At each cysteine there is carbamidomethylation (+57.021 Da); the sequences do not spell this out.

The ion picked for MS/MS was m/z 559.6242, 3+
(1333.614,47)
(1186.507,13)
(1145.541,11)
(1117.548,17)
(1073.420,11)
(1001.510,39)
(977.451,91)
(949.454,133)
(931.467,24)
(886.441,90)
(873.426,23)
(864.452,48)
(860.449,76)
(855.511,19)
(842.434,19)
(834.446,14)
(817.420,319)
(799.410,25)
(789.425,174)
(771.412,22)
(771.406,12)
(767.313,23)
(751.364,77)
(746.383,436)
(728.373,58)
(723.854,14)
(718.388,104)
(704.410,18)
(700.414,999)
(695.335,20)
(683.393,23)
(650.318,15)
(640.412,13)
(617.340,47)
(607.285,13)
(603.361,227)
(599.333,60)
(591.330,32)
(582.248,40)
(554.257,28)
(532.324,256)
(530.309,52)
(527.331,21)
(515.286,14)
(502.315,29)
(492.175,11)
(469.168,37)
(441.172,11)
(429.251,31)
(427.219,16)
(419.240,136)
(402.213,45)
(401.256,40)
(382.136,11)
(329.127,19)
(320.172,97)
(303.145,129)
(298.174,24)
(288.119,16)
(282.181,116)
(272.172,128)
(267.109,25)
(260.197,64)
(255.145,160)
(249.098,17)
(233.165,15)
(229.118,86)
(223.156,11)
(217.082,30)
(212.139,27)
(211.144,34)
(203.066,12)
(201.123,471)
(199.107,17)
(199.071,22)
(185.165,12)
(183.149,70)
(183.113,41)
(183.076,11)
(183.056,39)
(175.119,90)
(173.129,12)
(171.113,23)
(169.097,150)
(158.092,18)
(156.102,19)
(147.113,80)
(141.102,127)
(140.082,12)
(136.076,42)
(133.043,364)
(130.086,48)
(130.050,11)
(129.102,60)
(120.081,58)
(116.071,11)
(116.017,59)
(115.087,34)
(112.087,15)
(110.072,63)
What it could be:
* YRPLSEACPALFPR - 99%
Molecular formula: C76H117N21O20S
Calculated monoisotopic mass: 1675.8504 Da
Share of listed intensity explained: 78%
Bond coverage: 11 of 13
Neutral mass: 1675.851 Da
Fragment annotation: 175.119 (y1), 272.172 (y2), 419.240 (y3), 532.324 (y4), 603.361 (y5), 700.414 (y6), 860.449 (y7), 320.172 (b2), 530.309 (b4), 617.340 (b5), 746.383 (b6), 817.420 (b7), 977.451 (b8), 1145.541 (b10), 158.092 (y1-NH3), 255.145 (y2-NH3), 402.213 (y3-NH3), 683.393 (y6-NH3), 303.145 (b2-NH3), 599.333 (b5-H2O), 728.373 (b6-H2O), 799.410 (b7-H2O), 502.315 (a4), 718.388 (a6), 789.425 (a7), 949.454 (a8), 1117.548 (a10), 141.102 (int(PA-CO)), 169.097 (int(PA)), 173.129 (int(LS-CO)), 183.113 (int(LS-H2O)), 183.149 (int(PL-CO)), 199.071 (int(SE-H2O)), 201.123 (int(LS)), 211.144 (int(PL)), 217.082 (int(SE)), 282.181 (int(PAL)), 288.119 (int(SEA)), 298.174 (int(PLS)), 329.127 (int(ACP)), 427.219 (int(PLSE)), 429.251 (int(PALF)), 112.087 (imm R-NH3), 120.081 (imm F), 133.043 (imm C(cam)), 136.076 (imm Y)

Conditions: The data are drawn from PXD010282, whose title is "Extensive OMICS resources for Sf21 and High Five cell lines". The study covers Spodoptera frugiperda and Trichoplusia ni. Recorded for this sample: strain: Sf21; material: cells; extract: tryptic peptides, high pH reversed-phase prefractionated; method: MaxQuant Andromeda peak list, HCD FTMS. The peptides come from proteins digested with trypsin. The peak lists were processed by MaxQuant, which moves fragments of known charge to their 1+ m/z.